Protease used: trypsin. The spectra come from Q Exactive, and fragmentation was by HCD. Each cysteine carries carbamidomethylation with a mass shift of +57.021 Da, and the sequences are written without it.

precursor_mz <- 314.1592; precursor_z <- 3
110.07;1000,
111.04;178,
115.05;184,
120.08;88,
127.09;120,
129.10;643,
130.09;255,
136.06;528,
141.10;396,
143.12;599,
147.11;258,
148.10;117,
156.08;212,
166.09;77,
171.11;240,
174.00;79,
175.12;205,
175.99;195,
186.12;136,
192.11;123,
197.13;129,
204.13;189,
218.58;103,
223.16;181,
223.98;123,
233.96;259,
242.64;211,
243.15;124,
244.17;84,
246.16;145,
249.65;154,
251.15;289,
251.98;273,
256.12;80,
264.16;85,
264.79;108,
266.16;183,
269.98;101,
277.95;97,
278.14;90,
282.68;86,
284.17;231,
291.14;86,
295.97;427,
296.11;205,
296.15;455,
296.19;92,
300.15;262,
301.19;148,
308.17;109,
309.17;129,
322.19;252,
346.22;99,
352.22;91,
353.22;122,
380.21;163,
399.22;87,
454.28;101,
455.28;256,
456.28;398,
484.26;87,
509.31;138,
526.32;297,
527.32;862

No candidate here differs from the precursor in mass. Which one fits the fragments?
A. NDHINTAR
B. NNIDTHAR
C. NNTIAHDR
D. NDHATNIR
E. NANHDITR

Best fit: B
Matching b and y ions: 2 for A, 6 for B, 1 for C, 1 for D and 1 for E.

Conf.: 98%
Identified fragments: y1+ (175.12), y2+ (246.16), y3++ (192.11), y4+ (484.26), y4++ (242.64), y5++ (300.15), y5-H2O++ (291.14), imm. H (110.07)